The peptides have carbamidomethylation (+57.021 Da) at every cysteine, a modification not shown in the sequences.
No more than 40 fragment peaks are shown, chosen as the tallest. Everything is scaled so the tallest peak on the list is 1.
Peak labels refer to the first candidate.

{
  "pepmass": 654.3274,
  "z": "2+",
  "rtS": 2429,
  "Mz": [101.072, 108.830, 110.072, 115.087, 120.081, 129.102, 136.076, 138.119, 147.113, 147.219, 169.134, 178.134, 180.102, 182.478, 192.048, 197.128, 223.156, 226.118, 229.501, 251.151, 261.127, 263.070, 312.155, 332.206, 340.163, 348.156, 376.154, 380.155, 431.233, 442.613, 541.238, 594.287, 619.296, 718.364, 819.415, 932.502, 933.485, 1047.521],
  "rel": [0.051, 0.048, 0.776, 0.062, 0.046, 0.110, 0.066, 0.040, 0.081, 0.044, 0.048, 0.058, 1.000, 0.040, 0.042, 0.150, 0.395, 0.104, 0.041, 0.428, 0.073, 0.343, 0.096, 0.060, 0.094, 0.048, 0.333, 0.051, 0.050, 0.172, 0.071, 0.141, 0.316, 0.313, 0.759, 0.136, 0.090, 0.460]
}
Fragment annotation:
  431.233 y3
  619.296 y5
  718.364 y6
  819.415 y7
  932.502 y8
  1047.521 y9
  261.127 b2
  376.154 b3
  197.128 b2-CH4SO
  312.155 b3-CH4SO
  348.156 a3
  101.072 imm Q
Ranked matches:
1. IM[Oxidation]DITVGMQQR [very high]
Modified residues: oxidation on M2; Elemental formula: C53H94N16O18S2; Precursor error: +2.2 ppm; Cleavages seen: 6 of 10; Protein: ABC transporter domain-containing protein (HMPREF9195_00119, A0AA87NUA9); Residues: 130-140; Measured neutral mass: 1306.640 Da

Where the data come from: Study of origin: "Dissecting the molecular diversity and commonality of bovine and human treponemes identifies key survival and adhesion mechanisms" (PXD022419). Conditions of this sample: material: cell pellet. The proteins had been digested by trypsin. Which instrument? Q Exactive.